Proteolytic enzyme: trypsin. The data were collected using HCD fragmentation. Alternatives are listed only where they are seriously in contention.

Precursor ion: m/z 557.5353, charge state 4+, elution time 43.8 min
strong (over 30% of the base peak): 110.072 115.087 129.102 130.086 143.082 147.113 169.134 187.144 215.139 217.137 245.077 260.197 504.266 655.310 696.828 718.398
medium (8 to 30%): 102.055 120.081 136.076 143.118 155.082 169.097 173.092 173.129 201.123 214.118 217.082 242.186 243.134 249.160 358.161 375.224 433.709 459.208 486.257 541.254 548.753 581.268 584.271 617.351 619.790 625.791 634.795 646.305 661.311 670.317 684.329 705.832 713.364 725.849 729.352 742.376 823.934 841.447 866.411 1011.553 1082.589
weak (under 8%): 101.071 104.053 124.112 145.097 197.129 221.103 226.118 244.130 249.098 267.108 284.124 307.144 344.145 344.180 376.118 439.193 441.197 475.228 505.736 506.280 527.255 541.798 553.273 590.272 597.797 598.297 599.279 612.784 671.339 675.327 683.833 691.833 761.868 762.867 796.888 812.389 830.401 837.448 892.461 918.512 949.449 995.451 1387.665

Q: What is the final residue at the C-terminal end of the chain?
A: That is lysine (K).

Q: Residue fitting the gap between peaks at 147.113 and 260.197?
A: A residue mass of 113.084, that of leucine or isoleucine (L/I), matches the observed gap of 113.084.

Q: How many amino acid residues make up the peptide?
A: The peptide is 20 residues long.

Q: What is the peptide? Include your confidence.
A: AAATEHSQRELDTVTLEDIK, very high

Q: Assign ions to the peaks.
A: 260.197 = y2 | 115.087 = a2 | 147.113 = y1 | 129.102 = y1-H2O | 143.082 = b2 | 187.144 = internal TL-CO | 718.398 = y6 | 655.310 = b12^2 | 130.086 = y1-NH3 | 110.072 = H immonium | 245.077 = internal ED | 215.139 = internal TL | 504.266 = y4 | 696.828 = b13-H2O^2 | 358.161 = internal ELD | 459.208 = internal ELDT | 617.351 = y5 | 375.224 = y3 | 705.832 = b13^2 | 541.254 = b10^2 | 201.123 = internal TV | 155.082 = internal AT-H2O | 823.934 = y14^2 | 242.186 = y2-H2O | 102.055 = E immonium | 217.082 = internal DT | 243.134 = internal EL | 486.257 = y4-H2O | 581.268 = b6 | 214.118 = b3 | 173.092 = internal AT | 173.129 = internal TV-CO | 646.305 = b12-H2O^2 | 267.108 = internal EH | 249.098 = internal EH-H2O | 226.118 = internal AAT-H2O | 145.097 = internal AT-CO | 344.180 = internal TLE | 598.297 = b11^2+i | 197.129 = internal TL-H2O | 597.797 = b11^2 | 892.461 = y15^2 | 796.888 = b15-H2O^2 | 918.512 = y8 | 553.273 = p-NH3^4 | 439.193 = internal ATEH | 101.071 = Q immonium | 244.130 = internal AAT
Likely also present: LMDEVAGIVAARHC[Carbamidomethyl]K (3+), giving 307.144 = y2 | 671.339 = y5 | 742.376 = y6 | 841.447 = y7 | 1011.553 = y9 | 1082.589 = y10